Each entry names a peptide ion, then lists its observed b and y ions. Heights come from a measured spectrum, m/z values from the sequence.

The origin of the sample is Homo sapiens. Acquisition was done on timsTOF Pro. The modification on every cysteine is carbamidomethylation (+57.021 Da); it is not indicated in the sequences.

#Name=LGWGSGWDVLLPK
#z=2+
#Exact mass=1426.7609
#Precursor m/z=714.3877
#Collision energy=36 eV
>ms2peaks
244.166,999 [y2]
357.192,366 [b3]
357.250,559 [y3]
414.214,608 [b4]
470.334,62 [y4]
501.246,428 [b5]
558.267,124 [b6]
569.402,391 [y5]
684.429,465 [y6]
744.346,161 [b7]
870.508,490 [y7]
927.530,596 [y8]
958.442,292 [b9]
1014.562,273 [y9]
1071.526,316 [b10]
1071.583,285 [y10]
1314.684,136 [y12]

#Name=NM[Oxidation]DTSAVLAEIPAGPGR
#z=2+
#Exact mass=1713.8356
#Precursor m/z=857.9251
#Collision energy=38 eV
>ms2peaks
262.086,456 [b2]
329.193,474 [y3]
386.215,388 [y4]
457.252,103 [y5]
478.160,491 [b4]
554.305,913 [y6]
636.229,517 [b6]
667.389,198 [y7]
735.298,999 [b7]
796.431,448 [y8]
867.468,465 [y9]
919.419,198 [b9]
980.552,551 [y10]
1048.462,388 [b10]
1079.621,95 [y11]
1150.658,190 [y12]
1161.546,267 [b11]
1453.765,86 [y15]

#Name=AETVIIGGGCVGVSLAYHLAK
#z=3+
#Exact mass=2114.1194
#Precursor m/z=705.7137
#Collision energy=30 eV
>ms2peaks
201.087,451 [b2]
702.393,644 [y6]
741.414,140 [b8]
815.477,107 [y7]
892.954,226 [b18(2+)]
907.503,580 [y18(2+)]
949.496,430 [b19(2+)]
958.027,999 [y19(2+)]
1022.548,698 [y20(2+)]
1114.556,505 [b12]

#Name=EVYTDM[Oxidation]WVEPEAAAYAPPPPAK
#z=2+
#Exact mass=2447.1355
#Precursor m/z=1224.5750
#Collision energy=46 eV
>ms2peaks
412.255,364 [y4]
493.229,116 [b4]
509.308,296 [y5]
606.361,999 [y6]
608.256,141 [b5]
677.398,433 [y7]
755.292,232 [b6]
840.461,47 [y8]
911.499,296 [y9]
941.371,184 [b7]
982.536,189 [y10]
1040.439,287 [b8]
1053.573,90 [y11]
1169.482,244 [b9]
1182.615,103 [y12]
1279.668,291 [y13]
1408.711,321 [y14]
1466.614,47 [b12]
1507.779,47 [y15]
1608.689,120 [b14]

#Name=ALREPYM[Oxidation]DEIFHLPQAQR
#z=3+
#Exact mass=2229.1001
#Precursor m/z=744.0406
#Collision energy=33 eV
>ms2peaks
425.238,208 [y7(2+)]
439.215,208 [b7(2+)]
470.272,198 [b4]
496.729,172 [b8(2+)]
498.772,474 [y8(2+)]
502.273,185 [y4]
561.250,392 [b9(2+)]
567.325,75 [b5]
599.326,999 [y5]
617.792,169 [b10(2+)]
619.836,195 [y10(2+)]
691.326,260 [b11(2+)]
712.410,227 [y6]
730.388,260 [b6]
759.856,172 [b12(2+)]
816.398,246 [b13(2+)]
849.469,460 [y7]
877.424,65 [b7]
880.925,172 [y14(2+)]
964.472,130 [b16(2+)]
992.451,65 [b8]
996.537,224 [y8]
1028.501,152 [b17(2+)]
1109.621,165 [y9]
1121.493,104 [b9]
1234.577,198 [b10]

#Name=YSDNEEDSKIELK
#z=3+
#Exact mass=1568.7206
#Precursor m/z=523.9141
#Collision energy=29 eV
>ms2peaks
251.103,573 [b2]
260.197,539 [y2]
359.229,741 [y6(2+)]
366.130,999 [b3]
389.239,471 [y3]
502.324,920 [y4]
602.806,415 [y10(2+)]
609.215,797 [b5]
630.419,505 [y5]
660.320,314 [y11(2+)]
703.836,909 [y12(2+)]
717.451,819 [y6]
738.258,629 [b6]
832.477,977 [y7]
853.285,292 [b7]
961.520,763 [y8]
1068.412,123 [b9]
1090.563,752 [y9]
1204.606,112 [y10]

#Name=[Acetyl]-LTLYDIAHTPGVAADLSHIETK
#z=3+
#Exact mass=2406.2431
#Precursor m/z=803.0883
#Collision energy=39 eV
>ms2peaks
257.150,468 [b2]
357.693,893 [y6(2+)]
370.234,595 [b3]
377.203,276 [y3]
490.287,500 [y4]
535.779,574 [b9(2+)]
542.785,924 [y10(2+)]
592.320,595 [y11(2+)]
612.817,797 [b11(2+)]
620.830,733 [y12(2+)]
627.346,383 [y5]
648.324,542 [b5]
669.357,308 [y13(2+)]
697.869,744 [b13(2+)]
714.378,584 [y6]
719.880,850 [y14(2+)]
761.408,308 [b6]
788.410,999 [y15(2+)]
827.462,425 [y7]
880.471,531 [y17(2+)]
937.984,255 [y18(2+)]
942.489,468 [y8]
1013.526,446 [y9]
1019.516,659 [y19(2+)]
1076.058,574 [y20(2+)]
1080.552,298 [b20(2+)]
1084.563,106 [y10]
1126.582,372 [y21(2+)]
1337.706,404 [y13]
1394.731,117 [b13]